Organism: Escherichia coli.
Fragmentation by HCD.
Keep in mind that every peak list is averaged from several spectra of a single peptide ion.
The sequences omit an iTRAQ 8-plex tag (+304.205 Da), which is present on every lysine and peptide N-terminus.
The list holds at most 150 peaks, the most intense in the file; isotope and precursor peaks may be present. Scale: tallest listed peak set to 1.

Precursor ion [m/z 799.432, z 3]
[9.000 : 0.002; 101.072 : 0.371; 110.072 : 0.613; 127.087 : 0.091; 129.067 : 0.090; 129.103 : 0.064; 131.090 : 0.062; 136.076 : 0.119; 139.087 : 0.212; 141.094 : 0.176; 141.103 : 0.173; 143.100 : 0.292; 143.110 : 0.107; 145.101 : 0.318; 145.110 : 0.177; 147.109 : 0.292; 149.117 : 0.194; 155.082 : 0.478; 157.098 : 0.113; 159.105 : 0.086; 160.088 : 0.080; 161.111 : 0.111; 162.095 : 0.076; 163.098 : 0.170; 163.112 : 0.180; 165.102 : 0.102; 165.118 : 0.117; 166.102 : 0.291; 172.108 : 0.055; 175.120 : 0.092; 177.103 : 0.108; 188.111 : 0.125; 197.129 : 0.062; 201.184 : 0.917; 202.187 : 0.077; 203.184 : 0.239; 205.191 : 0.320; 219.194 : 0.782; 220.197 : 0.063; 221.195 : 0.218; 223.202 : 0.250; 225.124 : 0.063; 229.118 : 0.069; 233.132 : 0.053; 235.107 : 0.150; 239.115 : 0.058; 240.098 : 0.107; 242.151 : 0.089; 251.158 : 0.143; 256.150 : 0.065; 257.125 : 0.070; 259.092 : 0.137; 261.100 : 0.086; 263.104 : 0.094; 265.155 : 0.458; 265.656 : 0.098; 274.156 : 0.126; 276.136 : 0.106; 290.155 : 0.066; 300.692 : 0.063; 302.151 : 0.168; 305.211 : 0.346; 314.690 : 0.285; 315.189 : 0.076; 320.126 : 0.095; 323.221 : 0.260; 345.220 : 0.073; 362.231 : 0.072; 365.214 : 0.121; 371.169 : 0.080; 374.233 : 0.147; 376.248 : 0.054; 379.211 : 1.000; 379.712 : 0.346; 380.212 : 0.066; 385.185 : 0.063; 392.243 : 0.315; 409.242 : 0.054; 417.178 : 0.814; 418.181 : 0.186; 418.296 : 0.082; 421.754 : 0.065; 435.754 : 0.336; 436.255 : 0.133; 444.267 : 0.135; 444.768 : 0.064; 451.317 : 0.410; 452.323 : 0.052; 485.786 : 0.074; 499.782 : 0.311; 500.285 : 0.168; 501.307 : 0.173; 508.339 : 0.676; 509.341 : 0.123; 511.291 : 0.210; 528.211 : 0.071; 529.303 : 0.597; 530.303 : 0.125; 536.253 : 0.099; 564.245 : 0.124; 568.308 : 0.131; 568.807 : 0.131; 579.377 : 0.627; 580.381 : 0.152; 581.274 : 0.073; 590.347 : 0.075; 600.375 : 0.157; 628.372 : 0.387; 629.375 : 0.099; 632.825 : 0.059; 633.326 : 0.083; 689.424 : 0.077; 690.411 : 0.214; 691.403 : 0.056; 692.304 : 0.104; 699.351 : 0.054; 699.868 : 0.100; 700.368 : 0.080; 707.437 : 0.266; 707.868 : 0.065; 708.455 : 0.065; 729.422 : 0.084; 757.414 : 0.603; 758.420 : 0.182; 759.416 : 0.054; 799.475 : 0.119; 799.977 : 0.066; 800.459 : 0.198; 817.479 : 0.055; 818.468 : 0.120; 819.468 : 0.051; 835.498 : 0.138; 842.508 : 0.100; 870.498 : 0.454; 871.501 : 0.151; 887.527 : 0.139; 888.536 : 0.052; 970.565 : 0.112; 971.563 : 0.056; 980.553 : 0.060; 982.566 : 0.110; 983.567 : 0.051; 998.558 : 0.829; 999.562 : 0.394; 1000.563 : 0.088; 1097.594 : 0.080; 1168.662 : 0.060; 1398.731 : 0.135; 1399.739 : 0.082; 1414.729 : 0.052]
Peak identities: y1 +K = 451.317 | y2 +G = 508.339 | y3 +A = 579.377 | y4 +Q = 707.437 | y5 +Q = 835.498 | y6 +F = 982.566 | y7 +D = 1097.594 | y10 +PGF = 1398.731 | y10++ = 699.868 | b1 +S = 392.243 | b2 +H = 529.303 | b2++ = 265.155 | b3 +V = 628.372 | b3++ = 314.690 | b4 +E = 757.414 | b4++ = 379.211 | b5 +L = 870.498 | b5++ = 435.754 | b6 +Q = 998.558 | b6++ = 499.782 | b10 = 1414.729 | b10++ = 707.868 | y4-H2O = 689.424 | y4-NH3 = 690.411 | y5-NH3 = 818.468 | b2-H2O = 511.291 | b2-H2O++ = 256.150 | b6-H2O = 980.553 | b8-NH3++ = 568.308 | b10-NH3++ = 699.351 | a2 = 501.307 | a3 = 600.375 | a4 = 729.422 | a5 = 842.508 | a6 = 970.565 | PG-CO internal = 127.087 | AG internal = 129.067 | PG internal = 155.082 | VE internal = 229.118 | FD-CO internal = 235.107 | LQ internal = 242.151 | QQ internal = 257.125 | FD internal = 263.104 | FQ internal = 276.136 | PGF internal = 302.151 | GFD internal = 320.126 | QQAG internal = 385.185 | PGFD internal = 417.178 | PGFDF internal = 564.245 | PGFDFQ internal = 692.304 | Q immonium = 101.072 | H immonium = 110.072 | intact tag = 305.211 | b2++ isotope = 265.656 | b3++ isotope = 315.189 | b4++ isotope = 379.712 | b4++ 2nd isotope = 380.212 | PGFD internal isotope = 418.181 | b5++ isotope = 436.255 | y1 isotope = 452.323 | b6++ isotope = 500.285 | y2 isotope = 509.341 | b2 isotope = 530.303 | b8-NH3++ isotope = 568.807 | y3 isotope = 580.381 | b3 isotope = 629.375 | y4-NH3 isotope = 691.403 | y10++ isotope = 700.368 | b4 isotope = 758.420 | b4 2nd isotope = 759.416 | y5-NH3 isotope = 819.468 | b5 isotope = 871.501 | a6 isotope = 971.563 | y6 isotope = 983.567 | b6 isotope = 999.562 | b6 2nd isotope = 1000.563 | y10 isotope = 1399.739
Peptide: SHVELQPGFDFQQAGK [0.99]
Modified residues: only the fixed ones
Molecular formula: C94[13C]14H166N28[15N]2O31
Bond coverage: 13 of 15
Order not shown by the fragments: P7-F9